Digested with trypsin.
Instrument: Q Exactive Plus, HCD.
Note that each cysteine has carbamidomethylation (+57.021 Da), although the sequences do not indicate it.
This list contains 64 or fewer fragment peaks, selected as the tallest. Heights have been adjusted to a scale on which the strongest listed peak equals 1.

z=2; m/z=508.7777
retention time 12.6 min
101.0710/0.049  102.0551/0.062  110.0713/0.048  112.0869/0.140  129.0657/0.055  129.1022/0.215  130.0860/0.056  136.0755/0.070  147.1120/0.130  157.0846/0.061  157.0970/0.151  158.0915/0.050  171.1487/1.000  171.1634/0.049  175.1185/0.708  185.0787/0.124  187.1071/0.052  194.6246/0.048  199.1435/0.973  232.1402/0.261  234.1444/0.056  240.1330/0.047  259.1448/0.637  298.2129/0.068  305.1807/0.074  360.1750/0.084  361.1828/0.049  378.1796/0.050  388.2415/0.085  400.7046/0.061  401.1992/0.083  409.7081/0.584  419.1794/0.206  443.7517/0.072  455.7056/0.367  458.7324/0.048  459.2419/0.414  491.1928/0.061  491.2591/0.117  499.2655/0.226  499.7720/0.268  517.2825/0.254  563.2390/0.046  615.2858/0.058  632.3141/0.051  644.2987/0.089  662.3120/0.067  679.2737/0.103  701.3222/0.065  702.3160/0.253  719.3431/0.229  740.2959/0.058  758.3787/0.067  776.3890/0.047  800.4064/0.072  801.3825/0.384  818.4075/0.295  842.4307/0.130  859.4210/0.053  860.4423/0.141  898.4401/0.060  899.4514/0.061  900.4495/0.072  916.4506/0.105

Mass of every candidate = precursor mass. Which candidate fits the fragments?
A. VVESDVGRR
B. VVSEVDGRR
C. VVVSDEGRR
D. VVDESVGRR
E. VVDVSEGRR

C (VVVSDEGRR). The b and y ions that match come to 7 for A, 7 for B, 13 for C, 7 for D and 9 for E.

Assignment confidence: 99%
Matched peaks: 175.12 is y(1); 388.24 is y(3); 517.28 is y(4); 259.14 is y(4)++; 632.31 is y(5); 719.34 is y(6); 360.18 is y(6)++; 818.41 is y(7); 409.71 is y(7)++; 459.24 is y(8)++; 199.14 is b(2); 298.21 is b(3); 842.43 is b(8); 158.09 is y(1)-NH3; 499.27 is y(4)-H2O; 615.29 is y(5)-NH3; 701.32 is y(6)-H2O; 702.32 is y(6)-NH3; 800.41 is y(7)-H2O; 801.38 is y(7)-NH3; 400.70 is y(7)-H2O++; 401.20 is y(7)-NH3++; 900.45 is y(8)-NH3; 171.15 is a(2); 499.77 is parent-H2O++; 187.11 is internal VS; 102.06 is E immonium; 112.09 is R-NH3 immonium